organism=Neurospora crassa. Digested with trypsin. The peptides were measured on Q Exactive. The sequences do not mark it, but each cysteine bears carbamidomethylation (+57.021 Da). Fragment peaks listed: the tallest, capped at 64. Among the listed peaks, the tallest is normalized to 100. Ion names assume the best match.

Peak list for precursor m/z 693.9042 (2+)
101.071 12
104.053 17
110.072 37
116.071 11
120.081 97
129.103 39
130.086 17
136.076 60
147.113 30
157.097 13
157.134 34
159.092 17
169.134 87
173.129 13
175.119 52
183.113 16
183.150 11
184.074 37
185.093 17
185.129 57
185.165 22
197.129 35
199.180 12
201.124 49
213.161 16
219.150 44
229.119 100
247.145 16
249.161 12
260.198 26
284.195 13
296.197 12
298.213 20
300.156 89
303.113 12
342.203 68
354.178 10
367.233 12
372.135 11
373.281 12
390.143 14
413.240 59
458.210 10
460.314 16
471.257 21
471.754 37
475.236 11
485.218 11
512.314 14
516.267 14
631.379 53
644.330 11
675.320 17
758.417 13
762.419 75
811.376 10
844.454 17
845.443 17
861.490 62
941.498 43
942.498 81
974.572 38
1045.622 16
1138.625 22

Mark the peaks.
147.113: y1, 260.198: y2, 373.281: y3, 460.314: y4, 631.379: y6, 762.419: y7, 861.490: y8, 974.572: y9, 229.119: b2, 342.203: b3, 413.240: b4, 129.103: y1-H2O, 130.086: y1-NH3, 844.454: y8-NH3, 201.124: a2, 284.195: int ALV, 298.213: int LAL, 300.156: int DLA, 303.113: int MGN, 390.143: int MGNS, 104.053: imm M

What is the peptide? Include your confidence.
IDLALVMGNSILK - 0.99

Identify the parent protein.
N-acetyltransferase B complex non catalytic subunit (NCU02218, Q7S4H5), residues 508 to 520.

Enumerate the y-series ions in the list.
y1, y2, y3, y4, y6, y7, y8 and y9.